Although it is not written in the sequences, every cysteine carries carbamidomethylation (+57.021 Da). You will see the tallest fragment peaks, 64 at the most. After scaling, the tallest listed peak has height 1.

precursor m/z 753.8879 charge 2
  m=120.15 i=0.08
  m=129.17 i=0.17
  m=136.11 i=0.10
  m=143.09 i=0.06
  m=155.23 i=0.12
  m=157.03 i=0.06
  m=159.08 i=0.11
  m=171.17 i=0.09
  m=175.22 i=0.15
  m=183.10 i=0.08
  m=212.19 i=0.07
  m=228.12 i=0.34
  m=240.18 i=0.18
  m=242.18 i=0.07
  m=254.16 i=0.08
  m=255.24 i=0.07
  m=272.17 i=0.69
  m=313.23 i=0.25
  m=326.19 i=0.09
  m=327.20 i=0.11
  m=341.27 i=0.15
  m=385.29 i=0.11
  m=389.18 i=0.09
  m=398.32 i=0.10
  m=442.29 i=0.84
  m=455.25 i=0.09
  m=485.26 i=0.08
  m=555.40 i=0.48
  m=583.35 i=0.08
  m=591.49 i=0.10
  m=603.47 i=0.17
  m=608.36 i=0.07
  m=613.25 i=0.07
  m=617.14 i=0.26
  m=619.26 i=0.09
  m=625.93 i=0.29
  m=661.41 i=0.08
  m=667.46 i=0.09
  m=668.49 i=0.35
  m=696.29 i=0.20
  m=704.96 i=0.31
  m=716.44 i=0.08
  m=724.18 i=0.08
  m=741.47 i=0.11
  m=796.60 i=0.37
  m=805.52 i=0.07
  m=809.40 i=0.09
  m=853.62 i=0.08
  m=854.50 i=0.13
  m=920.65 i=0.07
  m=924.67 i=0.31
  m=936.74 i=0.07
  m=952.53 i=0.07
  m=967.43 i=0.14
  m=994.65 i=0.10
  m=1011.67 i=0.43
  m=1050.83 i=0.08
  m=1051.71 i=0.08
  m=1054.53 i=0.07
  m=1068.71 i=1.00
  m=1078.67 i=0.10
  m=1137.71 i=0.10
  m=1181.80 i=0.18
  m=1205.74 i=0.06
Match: SAS(ph)LGSQQLLGLPR - good
Modifications: phosphorylation on S3 | Theoretical neutral mass: 1505.7603 Da | Intensity explained: 67% | Bond coverage: 12 of 13 | From protein: Netrin receptor UNC5B (UNC5B, Q8IZJ1) | Order not shown by the fragments: S1-A2
Fragment assignments:
mz,ion
175.22,y(1) +R
272.17,y(2) +P
385.29,y(3) +L
442.29,y(4) +G
555.40,y(5) +L
668.49,y(6) +L
796.60,y(7) +Q
924.67,y(8) +Q
1011.67,y(9) +S
1068.71,y(10) +G
1181.80,y(11) +L
591.49,y(11)(2+)
159.08,b(2) +SA
326.19,b(3) +S(ph)
583.35,b(6) +LGS
952.53,b(9) +QQL
254.16,y(2)-H2O
994.65,y(9)-NH3
625.93,y(12)-H3PO4(2+)
661.41,y(13)-H3PO4(2+)
228.12,b(3)-H3PO4
341.27,b(4)-H3PO4
398.32,b(5)-H3PO4
485.26,b(6)-H3PO4
613.25,b(7)-H3PO4
741.47,b(8)-H3PO4
854.50,b(9)-H3PO4
1137.71,b(12)-H3PO4
704.96,precursor-H3PO4(2+)

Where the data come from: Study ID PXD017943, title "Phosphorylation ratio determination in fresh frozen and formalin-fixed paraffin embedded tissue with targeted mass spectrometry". In terms of species, the sample is from Homo sapiens. Recorded for this sample: material: fresh frozen brain tissue; clinical group: glioblastoma multiforme. The mass spectrometer used for acquisition was Orbitrap Fusion Lumos. Fragment tolerance: 0.5 m/z.